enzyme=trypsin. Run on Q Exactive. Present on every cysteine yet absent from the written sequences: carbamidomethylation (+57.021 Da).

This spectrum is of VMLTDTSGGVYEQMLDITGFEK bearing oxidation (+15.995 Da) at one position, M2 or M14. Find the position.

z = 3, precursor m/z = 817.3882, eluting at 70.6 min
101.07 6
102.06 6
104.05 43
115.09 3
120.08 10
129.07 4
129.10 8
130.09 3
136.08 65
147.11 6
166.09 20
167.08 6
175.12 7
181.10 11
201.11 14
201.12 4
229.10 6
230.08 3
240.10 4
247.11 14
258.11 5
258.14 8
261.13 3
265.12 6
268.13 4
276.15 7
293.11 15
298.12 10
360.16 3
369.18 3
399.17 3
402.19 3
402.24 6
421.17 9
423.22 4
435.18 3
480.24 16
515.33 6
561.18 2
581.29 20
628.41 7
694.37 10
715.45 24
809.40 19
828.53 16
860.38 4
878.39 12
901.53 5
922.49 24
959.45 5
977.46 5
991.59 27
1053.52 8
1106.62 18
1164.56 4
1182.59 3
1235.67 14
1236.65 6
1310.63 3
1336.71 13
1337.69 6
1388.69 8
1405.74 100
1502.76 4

Fits M2, not M14: b2 at 247.11, b9 at 878.39 and y9 at 1053.52. The peptide is VM[+15.9949]LTDTSGGVYEQMLDITGFEK; the site is M2.

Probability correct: 0.99
Marked peaks:
101.07 imm. Q
102.06 imm. E
104.05 imm. M
120.08 imm. F
129.10 y1-18
130.09 y1-17
136.08 imm. Y
147.11 y1
229.10 b2-18
240.10 internal-EQ-18
247.11 b2
258.11 internal-EQ
258.14 y2-18
261.13 internal-M[+15.9949]L
265.12 internal-YE-28
276.15 y2
293.11 internal-YE
360.16 internal-MLD
421.17 internal-YEQ
423.22 y3
435.18 internal-TGFE
480.24 y4
581.29 y5
694.37 y6
809.40 y7
860.38 b9-18
878.39 b9
922.49 y8
959.45 b10-18
977.46 b10
1053.52 y9
1164.56 y10-17
1310.63 y11